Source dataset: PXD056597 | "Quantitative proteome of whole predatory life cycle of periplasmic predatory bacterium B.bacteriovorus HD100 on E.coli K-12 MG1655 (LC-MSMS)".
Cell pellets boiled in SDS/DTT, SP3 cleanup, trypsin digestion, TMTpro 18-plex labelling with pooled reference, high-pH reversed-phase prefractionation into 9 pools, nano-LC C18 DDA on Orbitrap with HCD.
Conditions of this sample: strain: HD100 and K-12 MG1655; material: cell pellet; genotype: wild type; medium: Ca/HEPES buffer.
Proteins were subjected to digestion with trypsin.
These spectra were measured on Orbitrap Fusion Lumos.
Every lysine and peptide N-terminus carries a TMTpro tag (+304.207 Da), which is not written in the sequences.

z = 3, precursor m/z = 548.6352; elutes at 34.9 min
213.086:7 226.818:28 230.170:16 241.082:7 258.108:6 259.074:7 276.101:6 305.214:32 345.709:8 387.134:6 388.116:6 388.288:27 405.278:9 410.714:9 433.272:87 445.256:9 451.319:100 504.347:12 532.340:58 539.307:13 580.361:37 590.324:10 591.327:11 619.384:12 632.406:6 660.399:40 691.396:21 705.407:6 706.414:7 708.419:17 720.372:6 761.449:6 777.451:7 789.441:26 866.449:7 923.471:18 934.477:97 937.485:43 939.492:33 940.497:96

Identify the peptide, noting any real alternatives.
QVQEM(ox)QEK 0.99

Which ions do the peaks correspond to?
- 451.32: y1
- 580.36: y2
- 708.42: y3
- 433.27: b1
- 532.34: b2
- 660.40: b3
- 789.44: b4
- 691.40: y3-NH3
- 345.71: y3-H2O(2+)
- 405.28: a1
- 504.35: a2
- 632.41: a3
- 761.45: a4
- 258.11: int. QE
- 276.10: int. M(ox)Q
- 305.21: tag ion

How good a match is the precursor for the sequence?
We calculate m/z 548.6355, so the error is -0.5 ppm.

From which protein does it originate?
Pilus assembly protein PilO (pilO, Q6MPI8), residues 65 to 72.

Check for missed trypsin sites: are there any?
No missed sites.

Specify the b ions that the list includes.
b1, b2, b3 and b4.